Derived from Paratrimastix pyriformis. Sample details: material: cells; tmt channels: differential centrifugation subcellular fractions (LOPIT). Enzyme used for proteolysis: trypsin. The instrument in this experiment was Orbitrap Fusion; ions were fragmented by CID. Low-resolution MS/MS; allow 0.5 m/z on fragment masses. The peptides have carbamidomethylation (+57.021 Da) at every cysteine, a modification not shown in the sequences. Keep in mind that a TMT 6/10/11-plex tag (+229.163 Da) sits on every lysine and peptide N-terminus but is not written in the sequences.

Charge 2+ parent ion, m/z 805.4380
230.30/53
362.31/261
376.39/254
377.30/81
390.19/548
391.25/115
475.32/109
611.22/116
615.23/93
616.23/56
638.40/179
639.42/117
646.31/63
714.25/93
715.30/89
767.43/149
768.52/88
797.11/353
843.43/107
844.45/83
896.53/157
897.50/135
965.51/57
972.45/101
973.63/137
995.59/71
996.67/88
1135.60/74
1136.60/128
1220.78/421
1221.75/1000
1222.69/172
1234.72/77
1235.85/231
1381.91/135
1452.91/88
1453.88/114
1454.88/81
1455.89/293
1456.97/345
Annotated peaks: 376.39 y1+ +K, 475.32 y2+ +V, 638.40 y3+ +Y, 767.43 y4+ +E, 896.53 y5+ +E, 995.59 y6+ +V, 1220.78 y8+ +PQ, 390.19 b1+ +C, 615.23 b3+ +PQ, 714.25 b4+ +V, 843.43 b5+ +E, 972.45 b6+ +E, 1135.60 b7+ +Y, 1234.72 b8+ +V, 362.31 a1+, 377.30 y1+ M+1, 391.25 b1+ M+1, 768.52 y4+ M+1
Candidate sequences:
  CPQVEEYVK (prob. 99%)
Modifications: only the fixed ones
Elemental formula: C66[13C]8H118N14[15N]2O21S
Monoisotopic mass: 1608.8587 Da
Mass error: +1.7 ppm
Intensity explained: 43%
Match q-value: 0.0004
Protein: Nucleolar GTP-binding protein 2 (PAPYR_4925, A0ABQ8UL22)
Organism: Paratrimastix pyriformis
Measured neutral mass: 1608.861 Da
Residues whose order the peaks leave open: P2-Q3